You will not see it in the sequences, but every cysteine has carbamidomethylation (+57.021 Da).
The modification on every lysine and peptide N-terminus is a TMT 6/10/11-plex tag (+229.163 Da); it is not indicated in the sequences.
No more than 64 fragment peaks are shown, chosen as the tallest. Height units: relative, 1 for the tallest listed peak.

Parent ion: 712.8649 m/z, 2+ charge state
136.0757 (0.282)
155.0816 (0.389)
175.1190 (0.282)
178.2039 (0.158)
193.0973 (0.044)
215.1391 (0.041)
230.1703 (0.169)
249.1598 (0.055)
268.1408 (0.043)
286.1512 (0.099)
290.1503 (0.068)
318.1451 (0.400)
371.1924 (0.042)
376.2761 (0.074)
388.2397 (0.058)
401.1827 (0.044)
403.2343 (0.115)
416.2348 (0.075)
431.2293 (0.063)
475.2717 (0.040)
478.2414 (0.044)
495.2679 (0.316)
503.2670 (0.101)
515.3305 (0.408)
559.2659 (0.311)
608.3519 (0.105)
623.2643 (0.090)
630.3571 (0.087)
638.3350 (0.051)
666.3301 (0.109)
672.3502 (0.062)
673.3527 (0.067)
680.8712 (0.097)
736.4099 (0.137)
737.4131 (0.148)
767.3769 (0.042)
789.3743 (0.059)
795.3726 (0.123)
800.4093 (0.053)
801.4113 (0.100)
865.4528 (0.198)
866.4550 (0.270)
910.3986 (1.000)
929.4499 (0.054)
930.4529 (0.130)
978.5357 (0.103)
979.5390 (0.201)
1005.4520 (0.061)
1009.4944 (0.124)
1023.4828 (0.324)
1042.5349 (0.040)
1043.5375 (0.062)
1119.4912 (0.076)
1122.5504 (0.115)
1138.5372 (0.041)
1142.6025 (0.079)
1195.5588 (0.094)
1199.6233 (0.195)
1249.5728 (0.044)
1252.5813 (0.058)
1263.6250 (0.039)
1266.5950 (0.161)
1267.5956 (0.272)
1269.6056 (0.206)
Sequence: GESYEDLVQR
How sure: almost certain, 99%
Formula: C58[13C]4H98N15[15N]O22; Theoretical neutral mass: 1423.7146 Da; Mass error: +0.4 ppm; Share of listed intensity explained: 39%; Bond coverage: 9 of 9; Precursor neutral mass: 1423.715 Da
Labelled peaks: 136.0757: Imm-Y, 175.1190: y1, 230.1703: intact tag, 286.1512: y2-NH3, 388.2397: a2, 416.2348: b2, 475.2717: a3, 503.2670: b3, 515.3305: y4, 630.3571: y5, 638.3350: a4, 666.3301: b4, 767.3769: a5, 795.3726: b5, 910.3986: b6, 1009.4944: y8, 1023.4828: b7, 1122.5504: b8, 1138.5372: y9

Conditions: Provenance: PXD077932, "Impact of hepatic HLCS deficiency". Biological source: Mus musculus. Conditions of this sample: run type: fraction series; material: liver; genotype: Hlcs floxed; time: 24 h fasted; tmt mix: eGFP-injected control and iCre-injected Hlcs liver knockout; fraction: 6. Proteins were subjected to digestion with trypsin. Fragmentation was carried out by HCD, with Orbitrap Fusion Lumos as the instrument.